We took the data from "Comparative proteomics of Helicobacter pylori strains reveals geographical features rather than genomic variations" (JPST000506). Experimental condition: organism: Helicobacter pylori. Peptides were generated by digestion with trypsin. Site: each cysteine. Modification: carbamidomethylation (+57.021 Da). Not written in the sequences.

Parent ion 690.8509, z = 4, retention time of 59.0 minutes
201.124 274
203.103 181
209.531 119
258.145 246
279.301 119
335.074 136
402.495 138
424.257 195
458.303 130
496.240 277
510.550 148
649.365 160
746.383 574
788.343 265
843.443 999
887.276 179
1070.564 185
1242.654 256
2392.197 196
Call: ICHDYVFNSIGIVTALNPHIGYEK (90%)
Modifications: only the fixed ones
Elemental formula: C126H190N32O36S
Theoretical neutral mass: 2759.3741 Da
Error: +0.1 ppm
Explained intensity: 64%
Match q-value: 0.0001
Species: Helicobacter pylori
Interpreted peaks:
internal SI	201.124
y2-H2O	258.145
y4	496.240
y6	746.383
b6	788.343
y7	843.443
y9	1070.564
y11	1242.654